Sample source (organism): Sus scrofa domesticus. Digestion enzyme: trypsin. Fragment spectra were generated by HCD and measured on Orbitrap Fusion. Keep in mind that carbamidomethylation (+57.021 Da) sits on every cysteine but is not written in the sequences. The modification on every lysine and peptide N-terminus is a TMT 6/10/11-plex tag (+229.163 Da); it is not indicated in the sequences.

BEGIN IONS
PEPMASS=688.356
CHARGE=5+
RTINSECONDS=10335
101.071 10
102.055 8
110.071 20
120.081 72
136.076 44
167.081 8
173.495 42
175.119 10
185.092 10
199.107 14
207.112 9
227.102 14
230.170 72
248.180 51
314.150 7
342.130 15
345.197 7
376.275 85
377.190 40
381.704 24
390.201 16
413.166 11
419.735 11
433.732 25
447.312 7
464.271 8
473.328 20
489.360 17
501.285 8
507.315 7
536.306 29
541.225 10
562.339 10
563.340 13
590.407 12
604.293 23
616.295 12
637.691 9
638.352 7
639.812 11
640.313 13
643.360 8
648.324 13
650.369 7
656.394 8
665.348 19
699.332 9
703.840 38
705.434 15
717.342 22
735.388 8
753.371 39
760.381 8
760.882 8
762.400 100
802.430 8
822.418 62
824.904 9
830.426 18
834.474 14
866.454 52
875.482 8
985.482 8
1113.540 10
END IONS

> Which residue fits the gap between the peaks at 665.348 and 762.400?
Gap: 97.052 | Match: proline (P) | Residue mass: 97.053

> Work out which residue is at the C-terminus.
K, lysine.

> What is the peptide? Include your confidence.
DGVHDIPEDAQLETAENSSVIIIPECK, very high

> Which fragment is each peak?
Imm-Q at 101.071, Imm-E at 102.055, Imm-H at 110.071, internal-PE-CO at 199.107, internal-PE at 227.102, cleaved tag at 230.170, internal-PED at 342.130, b1 at 345.197, y1 at 376.275, b5++ at 377.190, y4++ at 381.704, internal-PEDA at 413.166, b6++ at 433.732, b3 at 501.285, y2 at 536.306, internal-PEDAQ at 541.225, b9++ at 604.293, b10++ at 639.812, b10++ iso1 at 640.313, y3-NH3 at 648.324, y3 at 665.348, b11++ at 703.840, b5 at 753.371, b12++ at 760.381, b12++ iso1 at 760.882, y4 at 762.400, b13++ at 824.904, b6 at 866.454, y5 at 875.482

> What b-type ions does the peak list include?
b1, b3, b5, b6, b9, b10, b11, b12 and b13.

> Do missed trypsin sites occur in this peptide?
No missed cleavages.